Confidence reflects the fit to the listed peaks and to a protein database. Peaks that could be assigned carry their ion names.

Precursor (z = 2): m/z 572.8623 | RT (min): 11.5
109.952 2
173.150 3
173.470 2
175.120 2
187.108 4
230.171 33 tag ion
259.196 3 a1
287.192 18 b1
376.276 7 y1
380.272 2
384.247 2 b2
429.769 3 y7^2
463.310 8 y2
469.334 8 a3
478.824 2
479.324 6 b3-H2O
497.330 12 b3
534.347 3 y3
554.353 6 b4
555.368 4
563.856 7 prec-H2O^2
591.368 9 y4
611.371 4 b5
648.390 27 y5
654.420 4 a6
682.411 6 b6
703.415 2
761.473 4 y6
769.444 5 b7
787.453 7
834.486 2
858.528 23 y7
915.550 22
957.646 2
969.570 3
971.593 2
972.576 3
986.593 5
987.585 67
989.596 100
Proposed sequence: [+229.1629]-GPIGGASK[+229.1629]
Posterior probability: 90%
Not ruled out: none close
Modified residues: a TMT 6/10/11-plex tag on the N-terminus and a TMT 6/10/11-plex tag on K8
Theoretical neutral mass: 1143.7018 Da
Explained intensity: 45%
Bond coverage: 7 of 7
Precursor neutral mass: 1143.710 Da

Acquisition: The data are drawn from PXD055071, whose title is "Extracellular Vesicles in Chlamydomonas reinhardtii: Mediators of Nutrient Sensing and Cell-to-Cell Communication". Organism of origin: Chlamydomonas reinhardtii. Experimental condition: material: extracellular vesicles from culture medium. Protease used: trypsin. Spectra from Orbitrap Fusion, fragmentation method HCD.